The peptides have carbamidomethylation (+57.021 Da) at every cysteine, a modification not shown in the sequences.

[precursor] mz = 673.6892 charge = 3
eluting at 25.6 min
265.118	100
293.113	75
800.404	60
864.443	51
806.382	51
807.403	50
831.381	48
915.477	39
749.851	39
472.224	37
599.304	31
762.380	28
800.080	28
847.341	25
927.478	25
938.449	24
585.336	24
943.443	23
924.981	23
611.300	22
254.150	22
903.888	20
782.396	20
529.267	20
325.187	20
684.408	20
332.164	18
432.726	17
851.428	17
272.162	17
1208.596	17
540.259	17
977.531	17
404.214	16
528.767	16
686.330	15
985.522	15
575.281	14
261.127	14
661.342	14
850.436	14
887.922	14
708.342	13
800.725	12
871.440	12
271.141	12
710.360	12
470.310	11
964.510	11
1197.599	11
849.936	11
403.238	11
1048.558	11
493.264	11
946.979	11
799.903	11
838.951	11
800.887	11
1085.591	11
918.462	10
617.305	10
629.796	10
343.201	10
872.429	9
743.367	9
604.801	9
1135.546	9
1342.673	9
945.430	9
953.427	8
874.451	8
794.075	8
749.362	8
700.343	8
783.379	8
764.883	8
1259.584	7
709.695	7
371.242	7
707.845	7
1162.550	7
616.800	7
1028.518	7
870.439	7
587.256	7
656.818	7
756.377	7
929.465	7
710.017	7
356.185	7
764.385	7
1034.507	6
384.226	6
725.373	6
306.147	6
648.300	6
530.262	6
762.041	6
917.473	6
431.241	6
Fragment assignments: 540.259 = y5; 611.300 = y6 +A; 710.360 = y7 +V; 404.214 = y8^2+ +P; 864.443 = y9 +G; 432.726 = y9^2+; 977.531 = y10 +L; 1048.558 = y11 +A; 1208.596 = y12 +C; 604.801 = y12^2+; 661.342 = y13^2+ +L; 725.373 = y14^2+ +Q; 782.396 = y15^2+ +N; 874.451 = y17^2+ +AL; 924.981 = y18^2+ +T; 272.162 = b3 +AVT; 343.201 = b4 +A; 254.150 = b3-H2O; 325.187 = b4-H2O
Possible identities:
1) AVTALNQLCALGPVAGNHGR (confident)
Modified residues: only the fixed ones
Molecular formula: C85H143N29O26S
Calculated monoisotopic mass: 2018.0480 Da
Precursor error: -1.1 ppm
Share of listed intensity explained: 20%
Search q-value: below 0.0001
Protein: CRISPR-associated protein Cas7/Cst2/DevR (devR, Q07765)
Residues: 186-205
Precursor neutral mass: 2018.046 Da
Probably mixed in: YELGTAYGHVALGVSDIHGTCEAIR/4 at m/z 673.08, with 293.113 = b2; 749.362 = y6; 806.382 = y7; 943.443 = y8; 1162.550 = b11

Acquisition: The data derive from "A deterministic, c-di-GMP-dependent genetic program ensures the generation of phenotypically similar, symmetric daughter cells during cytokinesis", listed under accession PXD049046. The sample material stems from Myxococcus xanthus. Sample conditions: material: cells; treatment: biotin 100 µM and cephalexin 35 µg/ml; time: 4 h; medium: 1% CTT liquid medium; extract: streptavidin enrichment of biotinylated proteins, on-bead tryptic digest. Peptides were generated by digestion with trypsin. Acquired on Orbitrap Exploris 480 with HCD.